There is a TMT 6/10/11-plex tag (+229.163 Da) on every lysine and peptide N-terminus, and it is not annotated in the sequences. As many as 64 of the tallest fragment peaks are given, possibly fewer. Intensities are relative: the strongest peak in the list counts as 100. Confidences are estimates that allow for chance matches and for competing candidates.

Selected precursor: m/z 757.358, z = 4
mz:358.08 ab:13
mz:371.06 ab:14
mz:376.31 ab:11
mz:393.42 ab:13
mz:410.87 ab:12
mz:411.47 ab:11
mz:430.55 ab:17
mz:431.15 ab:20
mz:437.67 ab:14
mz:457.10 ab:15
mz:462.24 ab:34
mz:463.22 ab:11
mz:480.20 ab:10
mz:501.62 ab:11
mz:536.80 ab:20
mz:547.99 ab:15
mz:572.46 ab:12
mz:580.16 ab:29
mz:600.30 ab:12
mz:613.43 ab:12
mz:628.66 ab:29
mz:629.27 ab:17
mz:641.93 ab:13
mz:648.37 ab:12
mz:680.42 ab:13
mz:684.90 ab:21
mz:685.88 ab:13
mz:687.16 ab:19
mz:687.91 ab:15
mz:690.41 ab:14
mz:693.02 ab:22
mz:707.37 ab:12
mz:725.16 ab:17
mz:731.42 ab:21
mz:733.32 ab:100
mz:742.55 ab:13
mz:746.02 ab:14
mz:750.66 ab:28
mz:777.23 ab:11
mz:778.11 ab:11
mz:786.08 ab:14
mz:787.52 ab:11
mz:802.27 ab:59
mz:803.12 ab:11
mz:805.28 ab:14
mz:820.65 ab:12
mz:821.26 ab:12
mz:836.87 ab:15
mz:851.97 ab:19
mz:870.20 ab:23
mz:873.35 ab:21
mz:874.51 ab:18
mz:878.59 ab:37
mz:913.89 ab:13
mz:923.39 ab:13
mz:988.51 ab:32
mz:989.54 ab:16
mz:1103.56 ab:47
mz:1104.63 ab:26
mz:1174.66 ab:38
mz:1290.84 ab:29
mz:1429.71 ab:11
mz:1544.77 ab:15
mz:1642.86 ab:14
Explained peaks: 376.31 -> y1, 410.87 -> y3²⁺, 457.10 -> b2, 572.46 -> b3, 580.16 -> y11³⁺, 600.30 -> y6²⁺, 687.16 -> b4, 693.02 -> y8²⁺, 742.55 -> y16³⁺, 750.66 -> y9²⁺, 786.08 -> y10²⁺, 802.27 -> b5, 803.12 -> b5 isotope, 820.65 -> y3 or y11-H3PO4²⁺, 836.87 -> b14-H3PO4²⁺, 873.35 -> b6, 988.51 -> b7, 989.54 -> b7 isotope, 1103.56 -> b8, 1104.63 -> b8 isotope, 1174.66 -> b9
Likeliest peptide: NIDDDADDADS[+79.9663]ADQGQHNSKK, probability 0.99
Formula: C111[13C]12H196N32[15N]3O51P | Calculated monoisotopic mass: 3025.3871 Da | Share of listed intensity explained: 37% | Organism: Drosophila melanogaster | Observed mass: 3025.403 Da

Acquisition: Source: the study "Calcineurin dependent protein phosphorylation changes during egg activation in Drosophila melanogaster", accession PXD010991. The sample is from Drosophila melanogaster. Recorded for this sample: material: mature oocytes and activated unfertilized eggs (mixed in TMT set); extract: global proteome (high-pH reversed-phase fractions combined); mixed conditions: control and calcineurin-perturbed germline, oocyte and activated egg. Proteins were proteolysed with trypsin. Mass spectrometer used: Orbitrap Fusion. Low-resolution MS/MS; allow 0.5 m/z on fragment masses.